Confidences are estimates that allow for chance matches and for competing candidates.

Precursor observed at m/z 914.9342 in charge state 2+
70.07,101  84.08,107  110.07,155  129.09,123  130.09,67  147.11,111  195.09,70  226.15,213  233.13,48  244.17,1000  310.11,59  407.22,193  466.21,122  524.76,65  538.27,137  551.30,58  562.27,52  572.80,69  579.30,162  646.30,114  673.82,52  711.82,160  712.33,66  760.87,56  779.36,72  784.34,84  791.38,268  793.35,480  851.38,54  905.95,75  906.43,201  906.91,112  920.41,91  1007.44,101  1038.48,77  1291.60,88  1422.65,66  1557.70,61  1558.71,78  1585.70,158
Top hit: HGDRIPDEKNEMYPK
Probability correct: 0.99
Modified residues: none; Elemental formula: C78H121N23O26S; Mass error: -1.9 ppm; Share of listed intensity explained: 83%; Cleavages seen: 11 of 14; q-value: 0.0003; Observed mass: 1827.854 Da; Stretches of unproven order: H1-G2, P6-D7, N10-E11
Assigned peaks: 147.11 = y1+ | 244.17 = y2+ | 407.22 = y3+ | 538.27 = y4+ | 1038.48 = y8+ | 195.09 = b2+ | 310.11 = b3+ | 466.21 = b4+ | 579.30 = b5+ | 791.38 = b7+ | 920.41 = b8+ | 524.76 = b9++ | 1291.60 = b11+ | 646.30 = b11++ | 1422.65 = b12+ | 711.82 = b12++ | 1585.70 = b13+ | 793.35 = b13++ | 130.09 = y1-NH3+ | 673.82 = y11-NH3++ | 562.27 = b5-NH3+ | 784.34 = b13-H2O++ | 551.30 = a5+ | 1557.70 = a13+ | 905.95 = p-H2O++ | 906.43 = p-NH3++ | 70.07 = imm P | 84.08 = imm K-NH3 | 110.07 = imm H | 1558.71 = a13+ iso1

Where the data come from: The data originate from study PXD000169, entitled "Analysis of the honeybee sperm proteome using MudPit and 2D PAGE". Sampled organism(s): Apis mellifera. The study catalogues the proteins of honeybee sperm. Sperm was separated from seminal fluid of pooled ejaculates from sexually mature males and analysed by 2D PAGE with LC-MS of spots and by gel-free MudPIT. Sample details: material: sperm; time: adult male, 2-3 weeks after emergence; method: MudPIT, strong cation exchange then C18, Agilent QTOF. The peptides come from proteins digested with trypsin.